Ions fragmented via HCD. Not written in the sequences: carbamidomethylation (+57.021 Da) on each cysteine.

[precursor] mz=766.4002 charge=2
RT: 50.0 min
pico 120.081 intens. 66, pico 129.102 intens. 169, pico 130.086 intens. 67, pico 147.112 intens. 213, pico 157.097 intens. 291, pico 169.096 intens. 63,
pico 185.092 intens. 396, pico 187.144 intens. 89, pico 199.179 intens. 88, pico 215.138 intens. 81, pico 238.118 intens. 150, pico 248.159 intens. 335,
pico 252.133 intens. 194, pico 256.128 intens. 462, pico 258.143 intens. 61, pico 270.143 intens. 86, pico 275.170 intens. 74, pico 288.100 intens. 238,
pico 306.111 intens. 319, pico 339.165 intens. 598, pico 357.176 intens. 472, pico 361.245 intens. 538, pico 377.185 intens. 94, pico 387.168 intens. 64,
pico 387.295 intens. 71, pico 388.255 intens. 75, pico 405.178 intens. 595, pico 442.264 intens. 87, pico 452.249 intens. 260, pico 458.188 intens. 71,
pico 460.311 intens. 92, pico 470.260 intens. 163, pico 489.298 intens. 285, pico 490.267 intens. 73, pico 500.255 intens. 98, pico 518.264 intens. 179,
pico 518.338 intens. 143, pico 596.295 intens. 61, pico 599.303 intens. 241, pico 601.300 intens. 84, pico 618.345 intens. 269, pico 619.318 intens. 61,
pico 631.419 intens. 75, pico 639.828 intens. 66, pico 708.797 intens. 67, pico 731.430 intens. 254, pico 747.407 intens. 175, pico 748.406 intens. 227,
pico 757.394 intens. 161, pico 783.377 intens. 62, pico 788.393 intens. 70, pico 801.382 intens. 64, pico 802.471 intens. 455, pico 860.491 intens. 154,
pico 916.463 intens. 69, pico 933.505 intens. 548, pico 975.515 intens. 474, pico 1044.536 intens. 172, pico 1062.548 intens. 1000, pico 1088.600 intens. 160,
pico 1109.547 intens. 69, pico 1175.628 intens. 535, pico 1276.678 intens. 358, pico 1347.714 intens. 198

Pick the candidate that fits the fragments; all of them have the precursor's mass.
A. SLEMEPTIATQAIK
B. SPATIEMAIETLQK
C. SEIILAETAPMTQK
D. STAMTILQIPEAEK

B: SPATIEMAIETLQK. The b and y ions that match come to 1 for A, 18 for B, 2 for C and 1 for D.

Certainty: 90%
Peak labels: 129.102: y1-H2O, 130.086: y1-NH3, 147.112: y1, 157.097: a2, 169.096: internal-PA, 185.092: b2, 187.144: internal-TI-CO, 215.138: internal-TI, 238.118: b3-H2O, 252.133: internal-PAT-H2O, 256.128: b3, 258.143: y2-NH3, 270.143: internal-PAT, 275.170: y2, 339.165: b4-H2O, 357.176: b4, 388.255: y3, 442.264: a5, 452.249: b5-H2O, 470.260: b5, 489.298: y4, 599.303: b6, 618.345: y5, 731.430: y6, 757.394: precursor-H2O 2+, 801.382: b8, 802.471: y7, 933.505: y8, 1044.536: y9-H2O, 1062.548: y9, 1175.628: y10, 1276.678: y11, 1347.714: y12